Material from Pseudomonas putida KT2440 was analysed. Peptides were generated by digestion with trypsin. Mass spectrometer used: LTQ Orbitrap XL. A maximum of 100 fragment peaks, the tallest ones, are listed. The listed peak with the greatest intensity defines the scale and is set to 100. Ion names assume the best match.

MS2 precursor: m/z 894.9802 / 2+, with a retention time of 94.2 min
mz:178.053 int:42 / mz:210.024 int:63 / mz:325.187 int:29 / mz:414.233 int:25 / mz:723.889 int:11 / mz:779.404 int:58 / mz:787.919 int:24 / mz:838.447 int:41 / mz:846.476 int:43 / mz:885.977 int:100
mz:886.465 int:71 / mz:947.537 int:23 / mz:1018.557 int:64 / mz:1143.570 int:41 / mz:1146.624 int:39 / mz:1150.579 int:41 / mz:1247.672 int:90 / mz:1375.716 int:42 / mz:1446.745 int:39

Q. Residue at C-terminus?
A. That is lysine (K).

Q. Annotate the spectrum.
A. 325.187 b3-H2O, 414.233 b4, 723.889 y13^2, 779.404 y14-NH3^2, 787.919 y14^2, 838.447 y15^2, 846.476 y7, 885.977 parent-H2O^2, 886.465 parent-NH3^2, 947.537 y8, 1018.557 y9, 1146.624 y10, 1247.672 y11, 1375.716 y12, 1446.745 y13

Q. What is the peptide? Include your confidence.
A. ITQAQTQATGPLRFEK
Estimated confidence: 99%

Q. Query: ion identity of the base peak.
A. m/z 885.977, ion parent-H2O^2, the whole peptide after loss of water.

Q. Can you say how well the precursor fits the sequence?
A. The calculated m/z is 894.9838, so the error is -4.0 ppm.